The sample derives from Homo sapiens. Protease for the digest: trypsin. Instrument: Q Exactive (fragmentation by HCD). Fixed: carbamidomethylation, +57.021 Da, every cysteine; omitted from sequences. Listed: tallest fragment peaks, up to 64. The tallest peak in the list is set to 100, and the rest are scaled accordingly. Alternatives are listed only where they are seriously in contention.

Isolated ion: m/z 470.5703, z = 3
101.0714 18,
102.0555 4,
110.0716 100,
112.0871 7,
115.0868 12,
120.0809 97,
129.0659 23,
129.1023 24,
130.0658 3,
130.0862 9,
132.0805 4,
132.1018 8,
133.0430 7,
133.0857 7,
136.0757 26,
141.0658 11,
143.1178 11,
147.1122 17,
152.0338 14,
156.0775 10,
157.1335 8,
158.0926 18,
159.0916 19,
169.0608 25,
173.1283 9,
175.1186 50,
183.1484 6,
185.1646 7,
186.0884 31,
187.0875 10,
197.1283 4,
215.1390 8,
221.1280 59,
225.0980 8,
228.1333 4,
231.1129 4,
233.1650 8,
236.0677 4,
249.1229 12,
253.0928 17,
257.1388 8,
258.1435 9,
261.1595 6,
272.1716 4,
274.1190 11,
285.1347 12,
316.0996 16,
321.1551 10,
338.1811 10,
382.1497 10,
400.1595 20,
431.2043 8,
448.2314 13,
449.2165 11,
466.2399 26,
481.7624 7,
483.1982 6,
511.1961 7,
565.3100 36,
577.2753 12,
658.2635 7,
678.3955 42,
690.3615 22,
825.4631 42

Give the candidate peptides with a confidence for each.
GQFDHFLVQYR
Match confidence: 99%

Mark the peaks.
* 101.0714 = imm. Q
* 110.0716 = imm. H
* 112.0871 = imm. R-NH3
* 120.0809 = imm. F
* 136.0757 = imm. Y
* 158.0926 = a2
* 169.0608 = b2-NH3
* 175.1186 = y1
* 186.0884 = b2
* 225.0980 = internal DH-CO
* 228.1333 = internal VQ
* 233.1650 = internal FL-CO
* 253.0928 = internal DH
* 257.1388 = internal HF-CO
* 261.1595 = internal FL
* 285.1347 = internal HF
* 321.1551 = y2-NH3
* 338.1811 = y2
* 400.1595 = internal FDH
* 448.2314 = y3-H2O
* 449.2165 = y3-NH3
* 466.2399 = y3
* 481.7624 = y7++
* 565.3100 = y4
* 678.3955 = y5
* 825.4631 = y6

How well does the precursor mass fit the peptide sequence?
By calculation the m/z is 470.5702, which means an error of +0.2 ppm.